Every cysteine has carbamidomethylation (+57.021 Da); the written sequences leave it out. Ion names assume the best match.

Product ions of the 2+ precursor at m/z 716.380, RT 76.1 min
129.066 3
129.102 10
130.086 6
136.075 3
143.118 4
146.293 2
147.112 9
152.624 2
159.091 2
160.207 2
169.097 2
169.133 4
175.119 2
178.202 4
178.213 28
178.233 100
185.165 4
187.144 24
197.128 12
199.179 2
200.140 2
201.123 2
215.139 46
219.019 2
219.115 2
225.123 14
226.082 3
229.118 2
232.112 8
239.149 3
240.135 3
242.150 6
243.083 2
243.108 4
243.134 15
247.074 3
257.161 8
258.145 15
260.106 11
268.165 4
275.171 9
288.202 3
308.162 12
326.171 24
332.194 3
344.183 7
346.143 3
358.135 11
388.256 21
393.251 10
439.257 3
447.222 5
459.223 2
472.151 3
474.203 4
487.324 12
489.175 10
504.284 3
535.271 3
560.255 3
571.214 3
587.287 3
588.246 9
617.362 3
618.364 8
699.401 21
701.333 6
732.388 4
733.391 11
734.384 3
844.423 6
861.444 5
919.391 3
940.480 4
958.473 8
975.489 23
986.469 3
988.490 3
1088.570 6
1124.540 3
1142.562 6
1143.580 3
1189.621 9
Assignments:
m/z 129.102: y1-H2O
m/z 130.086: y1-NH3
m/z 147.112: y1
m/z 215.139: a2
m/z 225.123: b2-H2O
m/z 243.134: b2
m/z 257.161: y2-H2O
m/z 258.145: y2-NH3
m/z 275.171: y2
m/z 326.171: b3-H2O
m/z 344.183: b3
m/z 346.143: internal-DMV
m/z 358.135: internal-NQD
m/z 388.256: y3
m/z 439.257: b4-H2O
m/z 459.223: internal-DMVL
m/z 474.203: internal-QDMV
m/z 487.324: y4
m/z 489.175: internal-NQDM
m/z 618.364: y5
m/z 733.391: y6
m/z 844.423: y7-NH3
m/z 861.444: y7
m/z 958.473: y8-NH3
m/z 975.489: y8
m/z 1088.570: y9
m/z 1189.621: y10
Hits:
#1 ELTINQDMVLQK (near certain)
PTMs: none | Formula: C61H106N16O21S | Bonds covered: 10 of 11 | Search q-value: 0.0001 | Order not fixed by the main ion series: E1-L2

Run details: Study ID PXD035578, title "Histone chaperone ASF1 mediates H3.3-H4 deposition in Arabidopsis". Taxon: Arabidopsis thaliana. Co-immunoprecipitation of epitope-tagged ASF1 from young inflorescences; urea digestion with Lys-C and trypsin; C18 desalting; 140 min nano-LC gradient on an in-house ReproSil C18 column; Orbitrap Fusion/Lumos MS/MS. Sample conditions: strain: Col-0; method: IP-MS, 140 min gradient, Orbitrap. Protein digestion was performed with trypsin. MS/MS fragmentation: HCD.